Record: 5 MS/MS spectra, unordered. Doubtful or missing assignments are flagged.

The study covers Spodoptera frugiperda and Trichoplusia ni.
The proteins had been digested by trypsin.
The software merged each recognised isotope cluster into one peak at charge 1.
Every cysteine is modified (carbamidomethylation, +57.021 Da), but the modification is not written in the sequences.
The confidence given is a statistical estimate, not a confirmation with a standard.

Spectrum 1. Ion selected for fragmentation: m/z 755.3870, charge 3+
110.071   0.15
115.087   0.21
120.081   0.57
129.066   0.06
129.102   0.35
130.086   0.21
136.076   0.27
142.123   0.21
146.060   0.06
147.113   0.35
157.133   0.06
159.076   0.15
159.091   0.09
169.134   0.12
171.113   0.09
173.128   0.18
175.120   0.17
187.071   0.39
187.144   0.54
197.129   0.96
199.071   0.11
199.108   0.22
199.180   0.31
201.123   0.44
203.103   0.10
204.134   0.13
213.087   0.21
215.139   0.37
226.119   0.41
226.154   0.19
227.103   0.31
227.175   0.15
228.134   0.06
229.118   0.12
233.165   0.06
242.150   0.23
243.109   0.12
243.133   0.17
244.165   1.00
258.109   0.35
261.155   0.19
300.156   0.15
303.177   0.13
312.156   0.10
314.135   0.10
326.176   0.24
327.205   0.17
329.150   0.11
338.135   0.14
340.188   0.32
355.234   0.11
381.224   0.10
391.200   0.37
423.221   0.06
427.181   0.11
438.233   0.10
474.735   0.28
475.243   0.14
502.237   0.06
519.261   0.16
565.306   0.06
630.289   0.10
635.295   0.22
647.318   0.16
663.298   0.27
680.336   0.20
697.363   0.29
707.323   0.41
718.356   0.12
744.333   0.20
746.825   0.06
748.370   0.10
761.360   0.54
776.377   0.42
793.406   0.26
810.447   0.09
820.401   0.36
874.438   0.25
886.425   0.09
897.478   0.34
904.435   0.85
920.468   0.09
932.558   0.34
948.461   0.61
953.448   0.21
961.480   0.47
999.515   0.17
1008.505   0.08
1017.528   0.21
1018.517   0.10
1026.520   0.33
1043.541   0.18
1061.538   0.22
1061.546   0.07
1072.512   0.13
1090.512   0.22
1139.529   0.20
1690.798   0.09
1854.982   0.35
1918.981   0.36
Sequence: ITEPELIQLLESLNQQM[Oxidation]PK with an aluminium ion in place of three protons (+23.958 Da) (unlocalised)
Conf.: 90%
Ions assigned: y(1)-H2O = 129.102, y(1)-NH3 = 130.086, y(1) = 147.113, a(2) = 187.144, b(2)-H2O = 197.129, b(2) = 215.139, y(2)-H2O = 226.154, y(2) = 244.165, y(3)-CH4SO = 327.205, int. PEL = 340.188, int. LIQ = 355.234, y(3) = 391.200, y(4)-NH3 = 502.237, y(4) = 519.261, y(5)-NH3 = 630.289, y(5) = 647.318, y(6)-CH4SO = 697.363, b(6) = 707.323, y(6)-NH3 = 744.333, y(6) = 761.360, y(7)-CH4SO = 810.447, b(7) = 820.401, y(7) = 874.438, y(8)-CH4SO = 897.478, a(8) = 920.468, b(8) = 948.461, y(8) = 961.480, y(9)-CH4SO = 1026.520, b(9)-H2O = 1043.541, b(9) = 1061.546, y(9)-H2O = 1072.512, y(9) = 1090.512

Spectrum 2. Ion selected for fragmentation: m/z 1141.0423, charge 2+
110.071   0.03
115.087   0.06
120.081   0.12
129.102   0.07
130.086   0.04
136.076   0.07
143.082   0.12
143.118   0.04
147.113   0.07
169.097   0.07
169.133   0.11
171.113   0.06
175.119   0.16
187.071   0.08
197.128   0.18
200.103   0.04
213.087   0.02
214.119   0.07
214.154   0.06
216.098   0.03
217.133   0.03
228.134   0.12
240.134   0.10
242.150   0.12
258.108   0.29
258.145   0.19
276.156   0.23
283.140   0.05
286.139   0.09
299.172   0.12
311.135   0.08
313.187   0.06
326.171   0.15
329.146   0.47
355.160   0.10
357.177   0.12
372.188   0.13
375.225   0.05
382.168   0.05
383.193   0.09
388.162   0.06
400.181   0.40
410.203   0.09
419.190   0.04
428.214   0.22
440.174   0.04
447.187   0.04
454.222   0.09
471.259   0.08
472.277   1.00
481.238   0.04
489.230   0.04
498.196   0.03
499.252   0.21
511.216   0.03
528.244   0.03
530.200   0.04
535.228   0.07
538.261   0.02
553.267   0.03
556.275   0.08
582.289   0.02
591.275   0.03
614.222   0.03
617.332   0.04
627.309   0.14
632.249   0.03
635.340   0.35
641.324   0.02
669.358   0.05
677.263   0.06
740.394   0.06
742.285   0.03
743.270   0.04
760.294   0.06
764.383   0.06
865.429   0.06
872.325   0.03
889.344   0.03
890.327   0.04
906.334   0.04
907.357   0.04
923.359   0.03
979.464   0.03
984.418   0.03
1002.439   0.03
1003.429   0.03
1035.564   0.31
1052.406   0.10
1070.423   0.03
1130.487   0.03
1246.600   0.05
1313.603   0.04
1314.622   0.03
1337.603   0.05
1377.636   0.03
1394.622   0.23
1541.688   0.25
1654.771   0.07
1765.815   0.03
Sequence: AAADAVQIFGGN[Ammonia-loss]GFNTEYPVEK
Conf.: 60%
Close rivals: AAADAVQIFGGNGFN[Ammonia-loss]TEYPVEK 10%
Ions assigned, assuming the first: a(2) = 115.087, imm F = 120.081, y(1)-H2O = 129.102, y(1)-NH3 = 130.086, imm Y = 136.076, b(2) = 143.082, int. AV-CO = 143.118, y(1) = 147.113, int. PV-CO = 169.133, int. AV = 171.113, int. AD = 187.071, int. PV = 197.128, b(3) = 214.119, int. QI-CO = 214.154, int. NT = 216.098, int. VQ = 228.134, int. QI = 242.150, int. AAD = 258.108, y(2)-H2O = 258.145, y(2) = 276.156, int. DAV = 286.139, int. AVQ = 299.172, b(4)-H2O = 311.135, int. PVE = 326.171, b(4) = 329.146, int. ADAV = 357.177, a(5) = 372.188, y(3) = 375.225, b(5)-H2O = 382.168, b(5) = 400.181, a(6) = 471.259, y(4) = 472.277, b(6)-H2O = 481.238, b(6) = 499.252, y(5)-H2O = 617.332, b(7) = 627.309, y(5) = 635.340, b(8) = 740.394, y(6) = 764.383, y(7) = 865.429, y(8) = 979.464, y(12) = 1337.603, y(13) = 1394.622, y(14) = 1541.688, y(15) = 1654.771, y(16)-NH3 = 1765.815

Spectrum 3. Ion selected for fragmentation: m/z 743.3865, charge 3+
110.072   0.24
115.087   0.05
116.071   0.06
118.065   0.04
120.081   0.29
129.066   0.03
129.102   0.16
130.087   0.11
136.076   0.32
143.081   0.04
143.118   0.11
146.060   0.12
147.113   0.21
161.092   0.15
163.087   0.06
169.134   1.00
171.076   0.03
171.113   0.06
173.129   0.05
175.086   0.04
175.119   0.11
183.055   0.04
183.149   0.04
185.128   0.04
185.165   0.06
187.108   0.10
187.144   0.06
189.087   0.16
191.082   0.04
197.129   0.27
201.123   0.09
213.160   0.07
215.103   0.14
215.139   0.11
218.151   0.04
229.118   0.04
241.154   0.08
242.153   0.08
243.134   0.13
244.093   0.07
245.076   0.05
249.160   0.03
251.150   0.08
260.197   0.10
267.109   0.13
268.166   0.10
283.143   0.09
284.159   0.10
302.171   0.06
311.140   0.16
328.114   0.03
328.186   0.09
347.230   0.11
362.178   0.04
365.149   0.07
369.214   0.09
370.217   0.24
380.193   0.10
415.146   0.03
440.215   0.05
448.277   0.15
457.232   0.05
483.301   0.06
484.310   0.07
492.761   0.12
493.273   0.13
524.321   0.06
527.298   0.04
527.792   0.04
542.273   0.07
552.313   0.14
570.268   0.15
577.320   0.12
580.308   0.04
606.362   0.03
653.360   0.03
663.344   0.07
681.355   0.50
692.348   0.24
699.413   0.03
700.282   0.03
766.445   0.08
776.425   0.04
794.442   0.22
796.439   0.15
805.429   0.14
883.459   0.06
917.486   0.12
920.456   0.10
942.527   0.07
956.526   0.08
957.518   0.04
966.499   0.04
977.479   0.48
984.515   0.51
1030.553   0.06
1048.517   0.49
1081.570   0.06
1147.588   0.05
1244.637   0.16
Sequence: TSILHELW[Trp->Kynurenin]PVAGDIDETSIK
Conf.: 90%
Ions assigned: imm H = 110.072, int. AG = 129.066, y(1)-H2O = 129.102, y(1)-NH3 = 130.087, int. VA-CO = 143.118, y(1) = 147.113, a(2) = 161.092, int. PV-CO = 169.134, b(2)-H2O = 171.076, int. VA = 171.113, int. SI-CO = 173.129, b(2) = 189.087, int. PV = 197.129, int. SI = 201.123, int. EL-CO = 215.139, int. DI = 229.118, int. EL = 243.134, int. AGD = 244.093, int. DE = 245.076, int. LH = 251.150, y(2) = 260.197, int. HE = 267.109, int. PVA = 268.166, b(3)-H2O = 284.159, b(3) = 302.171, y(3) = 347.230, int. LHE = 380.193, int. PVAGD = 440.215, y(4) = 448.277, b(8)^2 = 492.761, a(5) = 524.321, b(5) = 552.313, int. HELW[Trp->Kynurenin] = 570.268, y(5) = 577.320, a(6) = 653.360, b(6)-H2O = 663.344, b(6) = 681.355, y(6) = 692.348, a(7) = 766.445, b(7)-H2O = 776.425, b(7) = 794.442, y(7) = 805.429, y(8) = 920.456, a(8) = 956.526, b(8)-H2O = 966.499, y(9) = 977.479, b(8) = 984.515, y(10) = 1048.517, b(9) = 1081.570, y(11) = 1147.588, y(12) = 1244.637

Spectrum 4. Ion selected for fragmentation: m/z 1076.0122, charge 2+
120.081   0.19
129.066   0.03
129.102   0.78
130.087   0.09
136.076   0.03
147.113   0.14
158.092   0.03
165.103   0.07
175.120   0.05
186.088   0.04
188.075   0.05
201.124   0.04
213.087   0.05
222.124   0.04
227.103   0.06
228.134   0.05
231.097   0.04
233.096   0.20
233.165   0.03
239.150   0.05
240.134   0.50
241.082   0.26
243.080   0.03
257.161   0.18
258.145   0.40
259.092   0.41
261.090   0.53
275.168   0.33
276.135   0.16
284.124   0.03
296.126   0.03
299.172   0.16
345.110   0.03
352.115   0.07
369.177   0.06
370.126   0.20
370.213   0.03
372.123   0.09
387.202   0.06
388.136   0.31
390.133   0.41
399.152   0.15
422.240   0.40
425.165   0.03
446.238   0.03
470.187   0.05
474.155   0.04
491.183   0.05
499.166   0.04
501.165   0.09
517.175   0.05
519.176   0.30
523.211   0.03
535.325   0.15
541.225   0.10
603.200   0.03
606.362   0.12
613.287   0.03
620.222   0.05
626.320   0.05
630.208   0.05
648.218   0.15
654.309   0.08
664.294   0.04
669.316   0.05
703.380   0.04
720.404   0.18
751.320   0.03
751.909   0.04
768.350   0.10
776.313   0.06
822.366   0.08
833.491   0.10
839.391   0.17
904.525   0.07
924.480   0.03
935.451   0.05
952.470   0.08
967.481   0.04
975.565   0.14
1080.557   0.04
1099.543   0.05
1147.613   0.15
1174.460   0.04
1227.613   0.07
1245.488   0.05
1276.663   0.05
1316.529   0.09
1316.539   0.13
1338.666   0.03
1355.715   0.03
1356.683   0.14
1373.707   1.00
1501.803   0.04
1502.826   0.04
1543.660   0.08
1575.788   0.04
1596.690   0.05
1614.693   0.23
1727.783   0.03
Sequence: MEEEEKPEGDAALNALFQK at M+2
Conf.: 99%
Ions assigned: imm F = 120.081, y(1)-H2O = 129.102, y(1)-NH3 = 130.087, y(1) = 147.113, int. NA-CO = 158.092, int. NA = 186.088, int. PE = 227.103, int. LN = 228.134, int. EE-CO = 231.097, a(2) = 233.096, int. EE-H2O = 241.082, b(2)-H2O = 243.080, y(2)-H2O = 257.161, y(2)-NH3 = 258.145, int. EE = 259.092, b(2) = 261.090, y(2) = 275.168, int. FQ = 276.135, int. PEG = 284.124, int. ALN = 299.172, int. EEE-H2O = 370.126, b(3)-H2O = 372.123, int. EEE = 388.136, b(3) = 390.133, int. PEGD = 399.152, y(3) = 422.240, int. NALF = 446.238, int. PEGDA = 470.187, a(4) = 491.183, b(4)-H2O = 501.165, int. EEEE = 517.175, b(4) = 519.176, y(4) = 535.325, int. PEGDAA = 541.225, y(5) = 606.362, a(5) = 620.222, b(5)-H2O = 630.208, b(5) = 648.218, y(6)-NH3 = 703.380, y(6) = 720.404, b(6) = 776.313, y(7) = 833.491, y(8) = 904.525, y(9) = 975.565, y(11) = 1147.613, b(10) = 1174.460, b(11) = 1245.488, y(12) = 1276.663, b(12) = 1316.529, y(13)-NH3 = 1356.683, y(13) = 1373.707, y(14) = 1501.803, b(14) = 1543.660, b(15)-H2O = 1596.690, b(15) = 1614.693, b(16) = 1727.783

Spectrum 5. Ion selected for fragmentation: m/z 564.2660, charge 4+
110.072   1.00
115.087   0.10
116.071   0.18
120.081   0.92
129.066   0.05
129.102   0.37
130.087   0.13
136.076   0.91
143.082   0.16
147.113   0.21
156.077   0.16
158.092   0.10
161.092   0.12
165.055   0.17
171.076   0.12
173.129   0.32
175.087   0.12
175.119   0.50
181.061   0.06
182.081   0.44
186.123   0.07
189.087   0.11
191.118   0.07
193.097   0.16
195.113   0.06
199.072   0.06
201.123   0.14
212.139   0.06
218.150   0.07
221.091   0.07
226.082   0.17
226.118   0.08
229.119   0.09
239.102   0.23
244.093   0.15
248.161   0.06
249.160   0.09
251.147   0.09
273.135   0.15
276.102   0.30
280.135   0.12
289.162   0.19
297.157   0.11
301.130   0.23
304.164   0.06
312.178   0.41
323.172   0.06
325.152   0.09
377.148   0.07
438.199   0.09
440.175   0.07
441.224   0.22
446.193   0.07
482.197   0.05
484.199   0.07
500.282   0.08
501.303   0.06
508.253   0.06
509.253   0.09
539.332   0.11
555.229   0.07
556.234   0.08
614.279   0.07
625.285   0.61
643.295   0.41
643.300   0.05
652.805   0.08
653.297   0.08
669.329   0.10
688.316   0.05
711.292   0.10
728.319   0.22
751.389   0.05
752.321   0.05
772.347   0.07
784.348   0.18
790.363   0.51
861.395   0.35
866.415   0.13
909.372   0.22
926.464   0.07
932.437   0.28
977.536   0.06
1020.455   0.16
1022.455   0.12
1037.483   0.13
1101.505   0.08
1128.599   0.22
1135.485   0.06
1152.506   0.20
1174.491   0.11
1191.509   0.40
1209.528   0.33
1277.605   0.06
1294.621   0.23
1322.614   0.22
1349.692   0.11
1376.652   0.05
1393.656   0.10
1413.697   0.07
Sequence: HYKPPQDGNDGLAAFW[Oxidation]EHR
Conf.: 90%
Ions assigned: imm H = 110.072, int. AA-CO = 115.087, imm F = 120.081, imm Y = 136.076, int. AA = 143.082, y(1)-NH3 = 158.092, y(1) = 175.119, int. PP = 195.113, int. PQ = 226.118, int. QD = 244.093, a(2) = 273.135, b(2) = 301.130, y(2) = 312.178, int. PPQ = 323.172, int. PPQD = 438.199, y(3) = 441.224, b(4)-NH3 = 509.253, y(4)-H2O = 625.285, y(4) = 643.295, b(12)-H2O^2 = 652.805, b(12)-NH3^2 = 653.297, b(6) = 751.389, y(5)-H2O = 772.347, y(5) = 790.363, y(6) = 861.395, b(7) = 866.415, y(7) = 932.437, b(9)-NH3 = 1020.455, b(9) = 1037.483, b(10)-NH3 = 1135.485, b(10) = 1152.506, b(11)-H2O = 1191.509, b(11) = 1209.528, a(12) = 1294.621, b(12) = 1322.614, b(13) = 1393.656